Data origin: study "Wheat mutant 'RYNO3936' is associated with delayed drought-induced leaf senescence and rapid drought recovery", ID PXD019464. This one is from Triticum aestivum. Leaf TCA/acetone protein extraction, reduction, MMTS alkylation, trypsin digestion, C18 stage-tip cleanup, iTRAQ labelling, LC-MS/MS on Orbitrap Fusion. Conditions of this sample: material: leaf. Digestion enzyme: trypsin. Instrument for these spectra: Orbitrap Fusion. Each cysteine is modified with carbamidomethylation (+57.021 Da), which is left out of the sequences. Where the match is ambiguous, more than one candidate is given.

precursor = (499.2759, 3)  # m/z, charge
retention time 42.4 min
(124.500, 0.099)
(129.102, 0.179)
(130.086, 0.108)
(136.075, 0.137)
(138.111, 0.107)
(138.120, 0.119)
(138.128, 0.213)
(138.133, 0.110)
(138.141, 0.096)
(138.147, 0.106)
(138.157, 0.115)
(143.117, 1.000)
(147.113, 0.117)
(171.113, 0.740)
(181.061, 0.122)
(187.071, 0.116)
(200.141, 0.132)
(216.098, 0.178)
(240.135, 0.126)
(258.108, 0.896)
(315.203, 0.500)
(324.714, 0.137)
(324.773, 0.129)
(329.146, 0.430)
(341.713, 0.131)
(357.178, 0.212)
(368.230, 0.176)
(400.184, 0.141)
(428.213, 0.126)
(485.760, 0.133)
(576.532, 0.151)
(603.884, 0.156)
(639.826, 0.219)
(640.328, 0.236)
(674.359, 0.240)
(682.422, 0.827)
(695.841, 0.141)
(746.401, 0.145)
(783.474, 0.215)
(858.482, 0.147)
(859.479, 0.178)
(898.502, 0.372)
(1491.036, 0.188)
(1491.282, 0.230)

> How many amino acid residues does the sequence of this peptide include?
The peptide has 16 residues.

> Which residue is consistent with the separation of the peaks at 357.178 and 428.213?
That is a gap of 71.035, so it matches alanine (A) (residue mass 71.037).

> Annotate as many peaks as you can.
| m/z | ion |
|---|---|
| 147.113 | y1 +K |
| 315.203 | y3 +PA |
| 682.422 | y7 |
| 341.713 | y7++ |
| 783.474 | y8 +T |
| 898.502 | y9 +D |
| 171.113 | b2 +VA |
| 357.178 | b4 +AD |
| 428.213 | b5 +A |
| 129.102 | y1-H2O |
| 130.086 | y1-NH3 |
| 200.141 | y2-H2O |
| 143.117 | a2 |
| 187.071 | int(AD) |
| 240.135 | int(PAA) |
| 258.108 | int(AAD) |
| 329.146 | int(AADA) |
| 368.230 | int(PAAK) |

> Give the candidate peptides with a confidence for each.
VAADAAVDTPAAKPAK
P(correct): 0.99

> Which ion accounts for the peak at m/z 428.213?
For m/z 428.213, the assignment is b5: the first 5 residues (VAADA), charge 1+.

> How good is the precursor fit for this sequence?
m/z calculated: 499.2753. Resulting error: +1.1 ppm.

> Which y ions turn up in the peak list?
y1, y3, y7, y8 and y9.

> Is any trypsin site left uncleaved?
No.